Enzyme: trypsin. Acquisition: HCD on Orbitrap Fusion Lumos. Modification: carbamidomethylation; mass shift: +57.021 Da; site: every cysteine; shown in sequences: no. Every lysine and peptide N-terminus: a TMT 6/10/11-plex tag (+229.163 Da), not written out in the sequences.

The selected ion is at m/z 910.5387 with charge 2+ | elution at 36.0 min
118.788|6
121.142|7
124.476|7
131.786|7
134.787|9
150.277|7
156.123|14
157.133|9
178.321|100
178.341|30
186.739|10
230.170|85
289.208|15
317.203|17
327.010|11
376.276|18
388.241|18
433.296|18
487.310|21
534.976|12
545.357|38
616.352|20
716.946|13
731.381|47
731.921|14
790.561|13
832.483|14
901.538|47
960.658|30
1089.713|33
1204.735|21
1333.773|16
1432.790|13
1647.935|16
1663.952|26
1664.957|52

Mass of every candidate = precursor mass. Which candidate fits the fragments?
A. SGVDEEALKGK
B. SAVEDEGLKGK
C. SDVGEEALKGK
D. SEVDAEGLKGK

B.

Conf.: 0.99
Peaks accounted for:
230.170  tag ion
731.381  b5
901.538  prec-H2O++
545.357  y6++
1089.713  y6
960.658  y5
487.310  b3
1204.735  y7
616.352  b4
388.241  b2
433.296  y2
376.276  y1
317.203  b1
1333.773  y8
289.208  a1
790.561  y3